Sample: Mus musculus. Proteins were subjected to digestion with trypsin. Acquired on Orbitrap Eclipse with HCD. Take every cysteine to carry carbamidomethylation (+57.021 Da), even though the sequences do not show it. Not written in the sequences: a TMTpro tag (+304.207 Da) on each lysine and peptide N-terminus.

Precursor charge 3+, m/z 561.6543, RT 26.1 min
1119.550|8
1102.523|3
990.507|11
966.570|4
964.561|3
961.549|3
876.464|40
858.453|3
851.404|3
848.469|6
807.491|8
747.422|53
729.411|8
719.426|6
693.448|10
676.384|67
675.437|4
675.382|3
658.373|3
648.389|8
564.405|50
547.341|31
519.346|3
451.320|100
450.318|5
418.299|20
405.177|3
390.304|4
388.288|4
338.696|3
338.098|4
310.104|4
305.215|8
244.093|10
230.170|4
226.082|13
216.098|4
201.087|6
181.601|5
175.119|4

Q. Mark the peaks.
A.
451.320	y(1)
564.405	y(2)
693.448	y(3)
807.491	y(4)
418.299	b(1)
547.341	b(2)
676.384	b(3)
747.422	b(4)
876.464	b(5)
990.507	b(6)
1119.550	b(7)
675.437	y(3)-H2O
658.373	b(3)-H2O
729.411	b(4)-H2O
858.453	b(5)-H2O
1102.523	b(7)-NH3
390.304	a(1)
519.346	a(2)
648.389	a(3)
719.426	a(4)
848.469	a(5)
201.087	int. EA
216.098	int. EN-CO
226.082	int. EN-H2O
244.093	int. EN
305.215	cleaved tag

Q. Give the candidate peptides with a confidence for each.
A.
1. LEEAENELK, 99%

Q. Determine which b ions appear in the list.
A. b1, b2, b3, b4, b5, b6 and b7.

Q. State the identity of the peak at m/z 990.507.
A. m/z 990.507 is b(6): the first 6 residues (LEEAEN), charge 1+.